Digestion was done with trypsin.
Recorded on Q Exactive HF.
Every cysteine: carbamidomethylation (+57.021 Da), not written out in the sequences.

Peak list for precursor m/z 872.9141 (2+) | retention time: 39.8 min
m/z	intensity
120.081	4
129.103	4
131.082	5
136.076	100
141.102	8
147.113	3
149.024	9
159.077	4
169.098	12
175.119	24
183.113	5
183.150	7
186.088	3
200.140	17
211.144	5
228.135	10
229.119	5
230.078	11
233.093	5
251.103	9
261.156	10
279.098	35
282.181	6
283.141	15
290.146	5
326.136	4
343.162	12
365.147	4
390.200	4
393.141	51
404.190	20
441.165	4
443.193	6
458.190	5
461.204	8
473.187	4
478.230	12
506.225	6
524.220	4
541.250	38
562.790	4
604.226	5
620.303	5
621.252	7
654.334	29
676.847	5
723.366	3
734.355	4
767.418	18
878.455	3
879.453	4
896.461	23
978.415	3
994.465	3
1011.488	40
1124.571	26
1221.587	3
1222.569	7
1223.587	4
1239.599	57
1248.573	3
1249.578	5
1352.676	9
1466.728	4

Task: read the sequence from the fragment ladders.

The precursor's neutral mass is 1743.814 Da, given m/z 872.9141 and charge 2+.

y ions: C-terminus first, starting mass water plus a proton (19.018):
y1 175.119: +156.101 = R
y2 290.146: +115.027 = D
y3 404.190: +114.044 = N
y4 541.250: +137.060 = H
y5 654.334: +113.084 = L/I
y6 767.418: +113.084 = L/I
y7 896.461: +129.043 = E
y8 1011.488: +115.027 = D
y9 1124.571: +113.083 = L/I
y10 1239.599: +115.028 = D
y11 1352.676: +113.077 = L/I
y12 1466.728: +114.052 = N
From the last y ion to the intact peptide (MH+): 278.09 = a gap, perhaps D + Y, or F + M, or M + M(+15.99)

Reading from the N-terminal end, the b series starts at a proton (1.007):
b2 279.098: +278.091 = a gap, perhaps D + Y, or F + M, or M + M(+15.99)
b3 393.141: +114.043 = N
b4 506.225: +113.084 = L/I
b5 621.252: +115.027 = D
b? 978.415: +357.163 = a gap, left open

Reading, N- to C-terminus: <gap 278.091>NLDLDELLHNDR (unresolved stretches are given as masses). L is written for L/I.

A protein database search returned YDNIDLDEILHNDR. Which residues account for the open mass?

YD accounts for the 278.091 gap (calc. 278.090).
Whole peptide: calculated 1743.806 Da, measured 1743.814.

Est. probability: 0.99
Peak annotations: {"136.076": "imm(Y)", "175.119": "y1", "200.140": "int. NI-CO", "228.135": "int. NI", "229.119": "int. ID", "230.078": "int. DN", "251.103": "a2", "279.098": "b2", "290.146": "y2", "343.162": "int. DNI", "365.147": "a3", "393.141": "b3", "404.190": "y3", "458.190": "int. DNID", "473.187": "int. DLDE", "478.230": "a4", "506.225": "b4", "524.220": "y4-NH3", "541.250": "y4", "562.790": "y9 2+", "604.226": "b5-NH3", "620.303": "y10 2+", "621.252": "b5", "654.334": "y5", "676.847": "y11 2+", "767.418": "y6", "878.455": "y7-H2O", "879.453": "y7-H2O 13C", "896.461": "y7", "978.415": "b8", "994.465": "y8-NH3", "1011.488": "y8", "1124.571": "y9", "1221.587": "y10-H2O", "1222.569": "y10-NH3", "1239.599": "y10", "1352.676": "y11", "1466.728": "y12"}